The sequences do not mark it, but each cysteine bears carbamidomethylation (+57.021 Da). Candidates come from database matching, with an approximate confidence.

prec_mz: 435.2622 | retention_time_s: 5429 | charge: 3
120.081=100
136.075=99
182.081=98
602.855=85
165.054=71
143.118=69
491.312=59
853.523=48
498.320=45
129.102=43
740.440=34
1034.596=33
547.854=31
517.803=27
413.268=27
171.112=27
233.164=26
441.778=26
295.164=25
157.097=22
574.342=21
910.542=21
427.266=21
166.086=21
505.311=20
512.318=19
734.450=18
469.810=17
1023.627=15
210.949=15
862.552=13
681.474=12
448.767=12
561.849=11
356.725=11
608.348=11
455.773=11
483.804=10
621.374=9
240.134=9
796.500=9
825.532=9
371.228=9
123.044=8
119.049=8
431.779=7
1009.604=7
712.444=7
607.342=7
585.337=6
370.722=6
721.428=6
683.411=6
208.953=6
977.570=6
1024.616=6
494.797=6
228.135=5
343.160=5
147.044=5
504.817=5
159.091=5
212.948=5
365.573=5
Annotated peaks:
182.081 y1 +Y
295.164 y2 +L
621.374 y5 +RGI
734.450 y6 +I
862.552 y7 +K
431.779 y7++
977.570 y8 +D
1034.596 y9 +G
517.803 y9++
574.342 y10++ +I
602.855 y11++ +G
157.097 b2 +VG
683.411 b7
448.767 b9++ +RG
1009.604 b10 +I
505.311 b10++
561.849 b11++ +L
129.102 a2
228.135 int(GIG)
343.160 int(GIGD)
136.075 imm(Y)
Top candidate: VGIGDKIRGILY (very strong, 99%)
PTMs: none; Chemical formula: C60H102N16O16; Mass error: -0.9 ppm; Matched intensity: 40%; Species: Homo sapiens; Residues the ladder does not order: R8-G9

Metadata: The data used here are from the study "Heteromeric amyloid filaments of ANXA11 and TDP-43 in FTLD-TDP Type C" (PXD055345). The sample material stems from Homo sapiens. Enzymatic digestion was performed using chymotrypsin. MS instrument: Q Exactive Plus | fragmentation: HCD.